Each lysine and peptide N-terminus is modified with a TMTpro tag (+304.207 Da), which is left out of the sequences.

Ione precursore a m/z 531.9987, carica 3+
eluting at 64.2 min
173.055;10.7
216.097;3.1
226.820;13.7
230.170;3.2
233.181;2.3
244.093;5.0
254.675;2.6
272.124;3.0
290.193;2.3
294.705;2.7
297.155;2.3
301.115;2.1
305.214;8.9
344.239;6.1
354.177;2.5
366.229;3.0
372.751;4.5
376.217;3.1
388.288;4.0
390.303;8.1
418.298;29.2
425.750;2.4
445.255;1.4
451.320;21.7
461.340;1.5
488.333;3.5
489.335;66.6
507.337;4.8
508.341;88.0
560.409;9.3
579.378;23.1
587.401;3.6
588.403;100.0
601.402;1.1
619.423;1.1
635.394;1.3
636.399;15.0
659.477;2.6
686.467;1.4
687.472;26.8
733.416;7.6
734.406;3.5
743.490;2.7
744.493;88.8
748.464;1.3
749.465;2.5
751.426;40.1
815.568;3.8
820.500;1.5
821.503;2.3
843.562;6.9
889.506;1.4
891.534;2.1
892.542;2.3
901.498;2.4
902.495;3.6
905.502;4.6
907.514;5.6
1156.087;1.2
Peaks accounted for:
ion	m/z
b3	588.403
b5	744.493
y2	508.341
b2	489.335
y5	751.426
b1	418.298
b4	687.472
y3	579.378
y1	451.320
y4	636.399
int N(+0.98)G	173.055
a3	560.409
intact tag	305.214
a1	390.303
b6	843.562
y7	907.514
int N(+0.98)GA	244.093
a6	815.568
y5-NH3	734.406
y5++	376.217
int GVN(+0.98)	272.124
y2++	254.675
a4	659.477
y6++	425.750
y3++	290.193
int N(+0.98)GAG	301.115
a2	461.340
Shortlist:
- IAVVGVN(+0.98)GAGK - 99%
Chemical formula: C59[13C]14H126N14[15N]4O20 | Error: -0.3 ppm | Matched intensity: 85% | From protein: ABC transporter, ATP-binding protein (Bd1414, Q6MN48) | Residues: 359-369 | Protein's organism: Bdellovibrio bacteriovorus | Measured neutral mass: 1592.974 Da | Order not fixed by the main ion series: none

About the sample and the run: Enzyme used for proteolysis: trypsin. Instrument: Orbitrap Fusion Lumos.